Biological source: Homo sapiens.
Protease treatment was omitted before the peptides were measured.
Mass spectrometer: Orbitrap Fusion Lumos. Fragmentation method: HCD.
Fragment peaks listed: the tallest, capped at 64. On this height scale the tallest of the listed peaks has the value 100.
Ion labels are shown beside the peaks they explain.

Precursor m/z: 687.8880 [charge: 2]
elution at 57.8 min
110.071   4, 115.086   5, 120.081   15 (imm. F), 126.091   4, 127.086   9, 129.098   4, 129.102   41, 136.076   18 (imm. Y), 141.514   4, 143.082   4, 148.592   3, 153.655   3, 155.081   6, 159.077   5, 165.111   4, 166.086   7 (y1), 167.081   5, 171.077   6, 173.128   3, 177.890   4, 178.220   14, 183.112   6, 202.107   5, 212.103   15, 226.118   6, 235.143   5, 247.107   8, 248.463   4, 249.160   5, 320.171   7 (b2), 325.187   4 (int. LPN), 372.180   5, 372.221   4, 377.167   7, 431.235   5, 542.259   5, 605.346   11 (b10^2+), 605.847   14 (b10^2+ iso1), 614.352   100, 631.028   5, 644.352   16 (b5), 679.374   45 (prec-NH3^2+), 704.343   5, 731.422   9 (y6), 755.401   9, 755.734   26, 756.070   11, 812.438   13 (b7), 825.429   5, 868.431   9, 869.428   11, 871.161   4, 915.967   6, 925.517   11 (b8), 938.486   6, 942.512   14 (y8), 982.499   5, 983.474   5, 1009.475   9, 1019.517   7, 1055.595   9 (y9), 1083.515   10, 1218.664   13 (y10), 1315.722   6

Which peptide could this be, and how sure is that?
  RYLPNPALQRF, probability 0.99

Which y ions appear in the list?
y1, y6, y8, y9 and y10.

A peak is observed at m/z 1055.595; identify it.
That peak, m/z 1055.595, is y9: the last 9 residues (LPNPALQRF), charge 1+.

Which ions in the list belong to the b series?
b2, b5, b7, b8 and b10.

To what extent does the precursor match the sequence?
m/z calculated: 687.8857. Resulting error: +3.4 ppm.